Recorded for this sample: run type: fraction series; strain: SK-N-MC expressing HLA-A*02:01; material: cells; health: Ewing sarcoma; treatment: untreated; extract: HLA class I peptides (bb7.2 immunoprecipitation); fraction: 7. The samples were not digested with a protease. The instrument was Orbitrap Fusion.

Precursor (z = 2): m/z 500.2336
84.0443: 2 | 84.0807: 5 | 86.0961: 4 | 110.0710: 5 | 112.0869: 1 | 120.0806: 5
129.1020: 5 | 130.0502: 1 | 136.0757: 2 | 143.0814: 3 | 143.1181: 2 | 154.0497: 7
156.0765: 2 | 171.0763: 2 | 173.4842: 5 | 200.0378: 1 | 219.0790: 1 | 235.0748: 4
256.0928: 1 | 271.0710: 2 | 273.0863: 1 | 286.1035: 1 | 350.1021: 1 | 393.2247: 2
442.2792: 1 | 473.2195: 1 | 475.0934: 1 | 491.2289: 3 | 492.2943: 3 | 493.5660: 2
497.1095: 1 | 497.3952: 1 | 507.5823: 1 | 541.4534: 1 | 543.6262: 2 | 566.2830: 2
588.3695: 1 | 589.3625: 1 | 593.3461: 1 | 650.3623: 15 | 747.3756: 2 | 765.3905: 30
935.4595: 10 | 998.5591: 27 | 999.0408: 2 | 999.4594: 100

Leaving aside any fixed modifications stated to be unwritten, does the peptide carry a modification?
Yes. What should be reported: oxidation on M2.

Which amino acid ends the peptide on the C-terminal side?
Phenylalanine (F).

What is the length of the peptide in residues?
A total of 9 residues.

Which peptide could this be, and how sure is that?
SM[Oxidation]DGTVRAF
Est. probability: 0.99

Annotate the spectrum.
immonium R-NH3 (112.0869) | immonium F (120.0806) | b2-CH4SO (171.0763) | b2 (235.0748) | b3-CH4SO (286.1035) | b3 (350.1021) | y3 (393.2247) | p-H2O^2 (491.2289) | y4 (492.2943) | y5 (593.3461) | y6 (650.3623) | y7-H2O (747.3756) | y7 (765.3905) | p (999.4594)

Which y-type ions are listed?
y3, y4, y5, y6 and y7.

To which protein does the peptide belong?
Periodic tryptophan protein 2 homolog (PWP2, Q15269), residues 434 to 442.